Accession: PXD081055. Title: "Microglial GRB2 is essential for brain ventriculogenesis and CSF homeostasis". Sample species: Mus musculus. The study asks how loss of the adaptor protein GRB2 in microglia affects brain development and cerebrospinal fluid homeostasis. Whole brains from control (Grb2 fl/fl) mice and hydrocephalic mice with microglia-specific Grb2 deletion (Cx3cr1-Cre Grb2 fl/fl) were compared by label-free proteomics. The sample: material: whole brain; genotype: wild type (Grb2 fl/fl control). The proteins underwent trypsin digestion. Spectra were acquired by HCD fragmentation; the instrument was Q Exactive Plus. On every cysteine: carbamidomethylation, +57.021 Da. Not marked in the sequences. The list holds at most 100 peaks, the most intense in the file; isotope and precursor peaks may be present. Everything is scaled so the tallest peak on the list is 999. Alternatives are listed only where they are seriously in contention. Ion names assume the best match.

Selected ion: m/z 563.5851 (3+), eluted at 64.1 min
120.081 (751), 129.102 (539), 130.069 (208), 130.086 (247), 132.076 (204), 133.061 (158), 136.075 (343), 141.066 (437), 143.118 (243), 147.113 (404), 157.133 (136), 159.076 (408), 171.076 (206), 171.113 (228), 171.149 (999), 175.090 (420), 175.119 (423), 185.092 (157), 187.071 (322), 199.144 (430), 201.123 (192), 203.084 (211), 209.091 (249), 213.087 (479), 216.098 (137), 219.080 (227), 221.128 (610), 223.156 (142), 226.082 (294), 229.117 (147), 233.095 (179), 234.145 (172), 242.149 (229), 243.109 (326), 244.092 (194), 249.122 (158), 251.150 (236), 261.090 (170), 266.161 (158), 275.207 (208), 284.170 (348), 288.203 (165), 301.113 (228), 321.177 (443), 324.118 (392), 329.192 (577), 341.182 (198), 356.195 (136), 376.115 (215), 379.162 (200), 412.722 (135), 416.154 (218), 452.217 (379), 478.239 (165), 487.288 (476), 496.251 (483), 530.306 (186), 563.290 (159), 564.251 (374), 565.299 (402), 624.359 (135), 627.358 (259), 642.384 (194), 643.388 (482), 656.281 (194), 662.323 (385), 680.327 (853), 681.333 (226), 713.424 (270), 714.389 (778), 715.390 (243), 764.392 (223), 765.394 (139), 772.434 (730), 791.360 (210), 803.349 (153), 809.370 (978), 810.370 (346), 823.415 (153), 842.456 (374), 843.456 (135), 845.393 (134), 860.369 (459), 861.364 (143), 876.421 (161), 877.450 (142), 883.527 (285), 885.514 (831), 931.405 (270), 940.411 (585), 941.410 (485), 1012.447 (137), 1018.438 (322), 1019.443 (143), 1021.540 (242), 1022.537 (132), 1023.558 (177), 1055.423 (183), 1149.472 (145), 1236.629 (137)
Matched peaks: F immonium at 120.081, y1-H2O at 129.102, y1-NH3 at 130.086, y1 at 147.113, a2 at 171.149, b2 at 199.144, y2-H2O at 266.161, y2 at 284.170, y4-H2O at 478.239, y4 at 496.251, y5 at 656.281, y6 at 803.349, y7 at 860.369, y7 iso1 at 861.364, y8 at 931.405, y9 at 1018.438, y9 iso1 at 1019.443, y10 at 1149.472
What it could be:
1. VVEPDMSAGFCPDHK: very strong
Modified residues: only the fixed ones
Calculated mass: 1687.7334 Da
Precursor error: +0.0 ppm
Intensity explained: 21%
Backbone bonds with an ion: 10 of 14
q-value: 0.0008
From protein: Ryanodine receptor 2 (Ryr2, E9Q401)
Residues: 2450-2464
Taxon: Mus musculus
Residues the ladder does not order: E3-D5, P12-D13
Looks chimeric with: ADMEDLMSSK (2+, m/z 563.74): b2 at 187.071, y2 at 234.145, y3 at 321.177, y4 at 452.217, y5 at 565.299, y6 at 680.327, y7 at 809.370, y8 at 940.411